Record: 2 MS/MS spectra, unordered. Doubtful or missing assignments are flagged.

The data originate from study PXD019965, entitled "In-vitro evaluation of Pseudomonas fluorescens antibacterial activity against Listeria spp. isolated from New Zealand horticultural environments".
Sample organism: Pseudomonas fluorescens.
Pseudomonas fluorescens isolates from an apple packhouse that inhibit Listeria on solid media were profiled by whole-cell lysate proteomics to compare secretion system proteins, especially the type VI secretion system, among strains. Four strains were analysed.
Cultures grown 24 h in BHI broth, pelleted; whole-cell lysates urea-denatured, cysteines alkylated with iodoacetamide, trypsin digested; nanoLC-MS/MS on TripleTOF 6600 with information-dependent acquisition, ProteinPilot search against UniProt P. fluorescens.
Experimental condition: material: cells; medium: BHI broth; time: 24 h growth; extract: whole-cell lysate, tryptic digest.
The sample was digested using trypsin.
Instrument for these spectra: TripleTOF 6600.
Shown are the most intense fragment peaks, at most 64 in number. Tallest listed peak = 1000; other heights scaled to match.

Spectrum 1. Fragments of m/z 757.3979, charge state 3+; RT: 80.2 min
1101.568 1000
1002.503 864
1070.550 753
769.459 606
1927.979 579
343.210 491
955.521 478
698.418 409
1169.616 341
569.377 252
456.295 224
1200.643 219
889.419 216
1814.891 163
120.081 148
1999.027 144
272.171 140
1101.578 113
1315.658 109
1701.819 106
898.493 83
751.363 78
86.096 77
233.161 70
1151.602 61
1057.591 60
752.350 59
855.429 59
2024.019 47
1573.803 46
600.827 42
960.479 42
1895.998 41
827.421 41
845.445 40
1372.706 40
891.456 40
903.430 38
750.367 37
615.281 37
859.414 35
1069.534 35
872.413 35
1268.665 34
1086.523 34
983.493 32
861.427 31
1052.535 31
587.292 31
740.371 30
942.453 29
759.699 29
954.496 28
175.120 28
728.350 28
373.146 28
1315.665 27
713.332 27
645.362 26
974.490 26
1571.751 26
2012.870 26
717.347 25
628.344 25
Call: VFNQRDELVVDGEAEILAPR 50%; alternatively VFNQRDEIVVDGEAEIIAPR 50%
I/L variants: identical fragment masses.
Annotation (top candidate): 86.096 (Imm-L/I), 120.081 (Imm-F), 175.120 (y1), 272.171 (y2), 343.210 (y3), 456.295 (y4), 569.377 (y5), 600.827 (b10 2+), 698.418 (y6), 751.363 (b13 2+), 769.459 (y7), 861.427 (a7), 889.419 (b7), 898.493 (y8), 955.521 (y9), 1002.503 (b8), 1052.535 (y10-H2O), 1070.550 (y10), 1101.568 (b9), 1151.602 (y11-H2O), 1169.616 (y11), 1200.643 (b10), 1268.665 (y12), 1315.665 (b11), 1372.706 (b12), 1701.819 (b15), 1814.891 (b16), 1927.979 (b17), 1999.027 (b18), 2024.019 (y18)

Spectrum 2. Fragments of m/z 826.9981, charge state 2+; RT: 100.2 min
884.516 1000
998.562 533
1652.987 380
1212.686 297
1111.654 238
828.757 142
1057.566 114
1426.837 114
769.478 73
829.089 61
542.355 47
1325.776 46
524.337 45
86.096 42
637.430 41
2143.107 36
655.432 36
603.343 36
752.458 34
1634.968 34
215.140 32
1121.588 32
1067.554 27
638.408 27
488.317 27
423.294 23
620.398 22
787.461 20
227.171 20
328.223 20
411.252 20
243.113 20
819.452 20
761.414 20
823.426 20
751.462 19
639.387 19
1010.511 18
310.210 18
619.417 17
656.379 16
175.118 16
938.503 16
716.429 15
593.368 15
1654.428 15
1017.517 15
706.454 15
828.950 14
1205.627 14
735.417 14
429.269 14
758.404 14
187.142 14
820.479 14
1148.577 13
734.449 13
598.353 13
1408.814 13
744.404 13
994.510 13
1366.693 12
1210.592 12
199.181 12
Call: ILTITLNPALDLTVR 50%; alternatively ILTLTLNPALDLTVR 50%
I/L variants: identical fragment masses.
Annotation (top candidate): 86.096 (Imm-L/I), 175.118 (y1), 187.142 (LT-CO internal), 199.181 (a2), 215.140 (LT internal), 227.171 (b2), 310.210 (b3-H2O), 328.223 (b3), 423.294 (b4-H2O), 429.269 (LTIT internal), 488.317 (y4), 524.337 (b5-H2O), 542.355 (b5), 603.343 (y5), 637.430 (b6-H2O), 655.432 (b6), 716.429 (y6), 751.462 (b7-H2O), 752.458 (b7-NH3), 769.478 (b7), 787.461 (y7), 884.516 (y8), 998.562 (y9), 1111.654 (y10), 1212.686 (y11), 1325.776 (y12), 1408.814 (y13-H2O), 1426.837 (y13), 1652.987 (p)